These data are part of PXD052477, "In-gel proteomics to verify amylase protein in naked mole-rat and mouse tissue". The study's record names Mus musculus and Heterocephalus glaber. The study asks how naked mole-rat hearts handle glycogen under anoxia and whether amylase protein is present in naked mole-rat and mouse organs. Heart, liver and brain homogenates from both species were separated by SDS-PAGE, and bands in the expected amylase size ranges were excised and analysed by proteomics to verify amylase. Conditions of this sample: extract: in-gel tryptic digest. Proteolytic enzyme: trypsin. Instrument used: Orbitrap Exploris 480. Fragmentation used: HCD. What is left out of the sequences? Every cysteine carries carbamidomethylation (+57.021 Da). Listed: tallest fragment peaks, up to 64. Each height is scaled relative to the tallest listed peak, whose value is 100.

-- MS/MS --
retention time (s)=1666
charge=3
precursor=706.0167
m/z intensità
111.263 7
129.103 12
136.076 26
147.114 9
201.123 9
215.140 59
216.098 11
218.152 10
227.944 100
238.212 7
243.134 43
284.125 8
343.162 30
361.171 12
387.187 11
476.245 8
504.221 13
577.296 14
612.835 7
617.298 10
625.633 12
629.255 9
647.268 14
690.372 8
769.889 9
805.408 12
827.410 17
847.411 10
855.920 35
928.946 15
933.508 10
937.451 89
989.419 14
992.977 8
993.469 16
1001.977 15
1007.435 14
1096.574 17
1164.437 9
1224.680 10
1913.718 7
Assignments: 147.11 y1 +K, 218.15 y2 +A, 476.25 y5 +SGN, 577.30 y6 +T, 690.37 y7 +L, 805.41 y8 +D, 933.51 y9 +K, 1096.57 y10 +Y, 1224.68 y11 +K, 612.84 y11++, 769.89 y14++ +NAE, 827.41 y15++ +D, 855.92 y16++ +G, 937.45 y17++ +Y, 1001.98 y18++ +E, 243.13 b2 +LE, 129.10 y1-H2O, 201.12 y2-NH3, 847.41 y16-NH3++, 928.95 y17-NH3++, 992.98 y18-H2O++, 993.47 y18-NH3++, 215.14 a2, 136.08 immonium Y
Best candidate: LEYGDNAEKYKDLTSGNAK (0.90)
Elemental formula: C91H142N24O34
Monoisotopic mass: 2115.0120 Da
Matched intensity: 62%
Bond coverage: 14 of 18
Protein's organism: Heterocephalus glaber